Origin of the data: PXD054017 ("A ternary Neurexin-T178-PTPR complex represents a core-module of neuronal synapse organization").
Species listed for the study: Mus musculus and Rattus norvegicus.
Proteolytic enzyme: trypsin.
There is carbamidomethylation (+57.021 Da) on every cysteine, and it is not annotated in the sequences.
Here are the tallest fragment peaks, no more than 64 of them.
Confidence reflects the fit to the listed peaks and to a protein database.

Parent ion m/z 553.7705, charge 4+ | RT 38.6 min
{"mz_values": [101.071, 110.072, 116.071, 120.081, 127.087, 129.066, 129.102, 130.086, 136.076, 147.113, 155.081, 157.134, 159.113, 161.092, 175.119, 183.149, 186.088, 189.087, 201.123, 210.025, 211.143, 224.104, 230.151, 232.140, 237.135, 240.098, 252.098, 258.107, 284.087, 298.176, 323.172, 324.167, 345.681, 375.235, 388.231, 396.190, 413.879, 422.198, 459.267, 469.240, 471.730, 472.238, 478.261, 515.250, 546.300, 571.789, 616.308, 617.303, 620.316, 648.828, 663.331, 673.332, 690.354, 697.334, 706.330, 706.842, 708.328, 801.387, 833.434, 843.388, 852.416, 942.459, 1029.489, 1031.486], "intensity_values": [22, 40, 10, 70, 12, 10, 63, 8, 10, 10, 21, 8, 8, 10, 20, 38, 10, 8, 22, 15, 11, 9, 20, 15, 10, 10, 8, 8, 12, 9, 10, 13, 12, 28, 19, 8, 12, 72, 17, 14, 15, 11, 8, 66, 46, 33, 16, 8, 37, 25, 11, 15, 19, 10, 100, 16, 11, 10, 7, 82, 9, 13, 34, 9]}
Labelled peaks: y1+ (175.119) | y2+ (232.140) | y4+ (388.231) | y5+ (459.267) | y6+ (546.300) | y7+ (706.330) | y8+ (843.388) | y8++ (422.198) | y9+ (942.459) | y9++ (471.730) | y10+ (1029.489) | y10++ (515.250) | y11++ (571.789) | y12++ (620.316) | y12+++ (413.879) | y13++ (648.828) | b2+ (230.151) | b4+ (469.240) | b5+ (616.308) | b6+ (673.332) | b7+ (801.387) | y14-H2O++ (697.334) | b3-H2O+ (323.172) | int. GP-CO (127.087) | int. AG (129.066) | int. GP (155.081) | int. PI-CO (183.149) | int. GQ (186.088) | int. IS (201.123) | int. PI (211.143) | int. VH (237.135) | int. E(-h2o)Q (240.098) | int. PIS (298.176) | int. SVH (324.167) | Imm-Q (101.071) | Imm-H (110.072) | Imm-F (120.081)
Assignment: TKE(-h2o)QFGQDGPISVHCSAGVGR
Confidence: favoured
Next best: T(-h2o)KEQFGQDGPISVHCSAGVGR (outside chance)
Precursor neutral mass: 2211.053 Da